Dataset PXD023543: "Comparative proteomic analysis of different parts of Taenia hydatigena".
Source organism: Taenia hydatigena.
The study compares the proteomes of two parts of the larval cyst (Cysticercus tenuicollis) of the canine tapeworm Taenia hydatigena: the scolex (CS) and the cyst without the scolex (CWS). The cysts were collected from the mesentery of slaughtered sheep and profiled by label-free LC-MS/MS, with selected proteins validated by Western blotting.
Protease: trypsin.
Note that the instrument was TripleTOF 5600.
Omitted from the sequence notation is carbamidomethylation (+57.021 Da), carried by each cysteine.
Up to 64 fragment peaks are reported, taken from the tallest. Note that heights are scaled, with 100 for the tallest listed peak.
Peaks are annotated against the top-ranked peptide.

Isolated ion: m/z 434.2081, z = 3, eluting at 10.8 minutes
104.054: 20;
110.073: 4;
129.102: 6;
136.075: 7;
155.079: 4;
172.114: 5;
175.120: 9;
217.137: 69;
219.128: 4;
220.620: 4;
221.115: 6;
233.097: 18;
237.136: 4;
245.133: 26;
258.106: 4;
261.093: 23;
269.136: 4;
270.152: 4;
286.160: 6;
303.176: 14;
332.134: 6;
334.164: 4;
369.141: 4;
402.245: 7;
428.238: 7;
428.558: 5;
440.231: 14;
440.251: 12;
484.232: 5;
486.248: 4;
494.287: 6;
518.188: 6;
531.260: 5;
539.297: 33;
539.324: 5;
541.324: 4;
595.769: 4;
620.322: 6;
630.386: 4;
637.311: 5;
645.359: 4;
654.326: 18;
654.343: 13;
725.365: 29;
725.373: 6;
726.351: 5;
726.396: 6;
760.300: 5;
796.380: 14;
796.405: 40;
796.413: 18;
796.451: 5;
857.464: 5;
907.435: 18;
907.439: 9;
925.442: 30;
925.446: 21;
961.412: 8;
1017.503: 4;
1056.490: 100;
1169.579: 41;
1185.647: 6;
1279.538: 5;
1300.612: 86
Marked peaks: 175.120 (y1), 303.176 (y2), 440.231 (y3), 220.620 (y3²⁺), 539.297 (y4), 270.152 (y4²⁺), 654.326 (y5), 725.365 (y6), 796.405 (y7), 925.446 (y8), 1056.490 (y9), 1169.579 (y10), 245.133 (b2), 637.311 (y5-NH3), 907.439 (y8-H2O), 217.137 (a2), 1300.612 (parent), 237.136 (int VH), 258.106 (int AAD), 104.054 (imm. M), 110.073 (imm. H)
Interpretation: MLMEAADVHQR
Posterior probability: 99%
Modifications: none
Formula: C53H89N17O17S2
Error: -3.0 ppm
Matched intensity: 63%
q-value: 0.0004
Precursor neutral mass: 1299.602 Da
Order not fixed by the main ion series: none